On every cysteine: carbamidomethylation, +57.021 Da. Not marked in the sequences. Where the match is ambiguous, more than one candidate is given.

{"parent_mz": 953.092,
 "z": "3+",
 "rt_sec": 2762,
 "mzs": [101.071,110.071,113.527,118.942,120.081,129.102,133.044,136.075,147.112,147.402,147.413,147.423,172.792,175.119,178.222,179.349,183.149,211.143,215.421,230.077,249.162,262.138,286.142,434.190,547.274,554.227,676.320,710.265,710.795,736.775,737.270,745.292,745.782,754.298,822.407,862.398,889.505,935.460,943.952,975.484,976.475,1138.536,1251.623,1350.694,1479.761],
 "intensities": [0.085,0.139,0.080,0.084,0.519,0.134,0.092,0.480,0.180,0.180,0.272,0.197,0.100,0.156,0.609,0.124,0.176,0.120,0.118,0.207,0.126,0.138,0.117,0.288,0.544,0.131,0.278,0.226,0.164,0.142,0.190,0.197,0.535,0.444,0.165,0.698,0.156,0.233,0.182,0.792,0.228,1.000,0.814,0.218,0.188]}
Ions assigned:
mz,ion
101.07,Q immonium
129.10,y1-H2O
136.08,Y immonium
147.11,y1
230.08,b2
262.14,y2
286.14,internal-LGD
434.19,y4
547.27,y5
676.32,y6
710.27,b13-NH3²⁺
745.29,b14-H2O²⁺
745.78,b14-NH3²⁺
754.30,b14²⁺
862.40,y7
975.48,y8
976.48,y8 M+1
1138.54,y9
1251.62,y10
1350.69,y11
Top hit: DNSSNGRM(ox)DNNSQAVLYIWELGDDK
Chance of being right: 99%
Modified residues: oxidation on M8
Formula: C118H181N35O46S
Monoisotopic mass: 2856.2621 Da
Cleavages seen: 11 of 24
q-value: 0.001
Neutral mass: 2856.254 Da
Residues whose order the peaks leave open: D1-N2, S3-A14, G22-D23

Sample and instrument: The sample: run type: standard; material: synthetic tryptic peptide pool. Instrument = Orbitrap Fusion ETD; fragmentation = HCD. Source: synthetic peptides.